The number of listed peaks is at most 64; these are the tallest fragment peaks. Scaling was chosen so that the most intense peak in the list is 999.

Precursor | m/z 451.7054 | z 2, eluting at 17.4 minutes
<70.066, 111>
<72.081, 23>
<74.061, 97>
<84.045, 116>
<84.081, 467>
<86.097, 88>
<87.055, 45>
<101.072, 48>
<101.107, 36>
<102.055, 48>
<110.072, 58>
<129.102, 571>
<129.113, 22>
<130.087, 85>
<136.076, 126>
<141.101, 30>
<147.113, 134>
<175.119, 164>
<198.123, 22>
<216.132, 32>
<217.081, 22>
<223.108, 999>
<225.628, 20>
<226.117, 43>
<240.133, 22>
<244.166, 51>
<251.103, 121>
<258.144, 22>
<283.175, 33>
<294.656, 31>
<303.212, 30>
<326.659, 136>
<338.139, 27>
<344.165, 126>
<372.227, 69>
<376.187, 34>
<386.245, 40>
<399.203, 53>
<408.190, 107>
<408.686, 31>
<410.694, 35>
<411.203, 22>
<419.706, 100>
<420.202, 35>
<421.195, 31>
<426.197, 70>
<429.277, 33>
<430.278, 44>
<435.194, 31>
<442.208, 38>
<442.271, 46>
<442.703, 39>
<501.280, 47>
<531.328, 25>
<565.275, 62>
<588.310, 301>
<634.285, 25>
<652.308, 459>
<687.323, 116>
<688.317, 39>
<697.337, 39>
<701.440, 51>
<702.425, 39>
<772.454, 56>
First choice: SYSDM(ox)KR (probable)
Modified residues: oxidation on M5
Bonds covered: 5 of 6
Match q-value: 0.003
Interpreted peaks: 84.081 (Imm-K-NH3), 101.107 (Imm-K), 129.113 (Imm-R), 136.076 (Imm-Y), 175.119 (y1), 223.108 (a2), 251.103 (b2), 303.212 (y2), 326.659 (y5^2+), 338.139 (b3), 376.187 (y6-CH4SO^2+), 408.190 (y6^2+), 419.706 (precursor-CH4SO^2+), 442.703 (precursor-H2O^2+), 501.280 (y4-CH4SO), 565.275 (y4), 588.310 (y5-CH4SO), 652.308 (y5)

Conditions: The sample comes from Homo sapiens. Proteins were subjected to digestion with trypsin. Note that the data were acquired on Q Exactive HF with HCD fragmentation.